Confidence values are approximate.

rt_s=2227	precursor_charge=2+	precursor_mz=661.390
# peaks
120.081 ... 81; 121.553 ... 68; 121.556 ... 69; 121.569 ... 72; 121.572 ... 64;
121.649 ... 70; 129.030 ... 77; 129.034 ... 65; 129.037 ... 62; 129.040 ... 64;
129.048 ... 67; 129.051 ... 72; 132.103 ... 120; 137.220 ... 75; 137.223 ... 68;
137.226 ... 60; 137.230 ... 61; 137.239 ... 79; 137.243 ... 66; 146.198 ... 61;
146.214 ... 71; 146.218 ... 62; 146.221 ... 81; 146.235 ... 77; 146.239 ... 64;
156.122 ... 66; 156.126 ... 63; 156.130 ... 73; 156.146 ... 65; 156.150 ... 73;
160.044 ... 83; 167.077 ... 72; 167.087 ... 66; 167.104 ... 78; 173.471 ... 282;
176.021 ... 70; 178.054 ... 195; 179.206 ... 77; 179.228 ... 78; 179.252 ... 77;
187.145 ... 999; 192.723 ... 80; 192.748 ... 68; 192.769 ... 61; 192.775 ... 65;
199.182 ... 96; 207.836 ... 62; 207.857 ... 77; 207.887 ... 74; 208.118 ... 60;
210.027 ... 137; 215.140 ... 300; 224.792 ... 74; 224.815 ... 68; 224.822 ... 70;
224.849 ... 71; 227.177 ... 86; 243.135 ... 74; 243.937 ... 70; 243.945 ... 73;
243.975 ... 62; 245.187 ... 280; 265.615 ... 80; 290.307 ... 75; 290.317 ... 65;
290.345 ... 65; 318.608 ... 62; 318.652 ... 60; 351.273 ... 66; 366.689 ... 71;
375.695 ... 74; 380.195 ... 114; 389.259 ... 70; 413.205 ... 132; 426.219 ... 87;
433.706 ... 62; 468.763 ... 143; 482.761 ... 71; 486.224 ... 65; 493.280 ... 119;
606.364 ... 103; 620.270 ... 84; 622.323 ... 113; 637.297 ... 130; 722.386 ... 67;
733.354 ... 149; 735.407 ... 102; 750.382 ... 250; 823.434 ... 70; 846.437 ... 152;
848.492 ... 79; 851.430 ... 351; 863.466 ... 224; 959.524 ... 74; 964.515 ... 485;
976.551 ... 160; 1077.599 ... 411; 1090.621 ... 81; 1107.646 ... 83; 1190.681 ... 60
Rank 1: TLQELEHILLL (95%)
PTMs: none; Molecular formula: C61H104N14O18; Intensity explained: 34%; Bond coverage: 5 of 10; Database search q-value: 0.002; Termini: one end was not made by the enzyme
Annotation: 132.103: y1+; 245.187: y2+; 1107.646: y9+; 215.140: b2+; 851.430: b7+; 426.219: b7++; 964.515: b8+; 482.761: b8++; 1077.599: b9+; 1190.681: b10+; 227.177: y2-H2O+; 1090.621: y9-NH3+; 187.145: a2+; 823.434: a7+; 380.195: int(LEH); 493.280: int(LEHI)

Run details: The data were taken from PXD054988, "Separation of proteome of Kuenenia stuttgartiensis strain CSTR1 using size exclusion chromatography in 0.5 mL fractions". The sample originates from Candidatus Kuenenia stuttgartensis. Digestion: trypsin. Which instrument and fragmentation? Orbitrap Fusion and HCD.